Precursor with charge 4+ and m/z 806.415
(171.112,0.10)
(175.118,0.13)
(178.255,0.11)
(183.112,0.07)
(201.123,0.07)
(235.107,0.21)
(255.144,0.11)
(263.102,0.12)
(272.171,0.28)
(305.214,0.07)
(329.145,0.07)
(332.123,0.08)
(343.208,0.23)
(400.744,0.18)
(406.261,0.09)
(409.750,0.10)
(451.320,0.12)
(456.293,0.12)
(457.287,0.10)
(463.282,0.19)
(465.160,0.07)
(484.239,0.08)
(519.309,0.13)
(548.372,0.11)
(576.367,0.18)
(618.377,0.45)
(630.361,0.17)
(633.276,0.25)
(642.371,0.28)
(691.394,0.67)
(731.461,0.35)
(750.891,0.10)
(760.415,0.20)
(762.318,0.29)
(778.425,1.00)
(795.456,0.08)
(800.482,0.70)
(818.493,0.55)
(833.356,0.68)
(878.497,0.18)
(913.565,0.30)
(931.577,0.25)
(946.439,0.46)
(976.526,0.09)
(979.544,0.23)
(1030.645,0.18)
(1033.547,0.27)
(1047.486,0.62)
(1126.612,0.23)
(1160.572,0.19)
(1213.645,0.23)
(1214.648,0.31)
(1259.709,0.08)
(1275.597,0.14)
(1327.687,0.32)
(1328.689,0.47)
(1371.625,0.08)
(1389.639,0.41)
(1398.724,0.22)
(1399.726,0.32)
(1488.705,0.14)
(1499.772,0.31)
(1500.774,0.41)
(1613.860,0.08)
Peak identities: y1 = 175.118, y2 = 272.171, y3 = 343.208, y4 = 456.293, y5 = 642.371, y7 = 878.497, y8 = 979.544, y9 = 1126.612, y10 = 1213.645, y11 = 1327.687, y12 = 1398.724, y13 = 1499.772, b1 = 406.261, b2 = 463.282, b3 = 576.367, b4 = 691.394, b5 = 778.425, b7 = 976.526, b8 = 1033.547, y2-17 = 255.144, b5-18 = 760.415, a3 = 548.372, internal DFSD = 465.160, internal PTGID = 484.239, cleaved tag = 305.214, y10 13C = 1214.648, y11 13C = 1328.689, y12 13C = 1399.726, y13 13C = 1500.774
Putative IDs:
* [+304.2071]-TGLDSPTGIDFSDITANSFTVHWIAPR: 99%
PTMs: a TMTpro tag on the N-terminus
Molecular formula: C139[13C]7H221N35[15N]2O45
Theoretical neutral mass: 3221.6318 Da
Explained intensity: 48%
Cleavages seen: 19 of 26
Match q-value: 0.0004
Order not shown by the fragments: P6-T7, I9-I14, V21-H22

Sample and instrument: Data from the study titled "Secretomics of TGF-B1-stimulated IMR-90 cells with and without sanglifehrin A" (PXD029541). Taxonomy: Homo sapiens. The sample: strain: IMR-90; material: lung fibroblast culture supernatant (secretome); method: TMT multiplexed, Orbitrap Fusion Lumos; extract: tryptic peptides. Proteolysis was carried out with trypsin.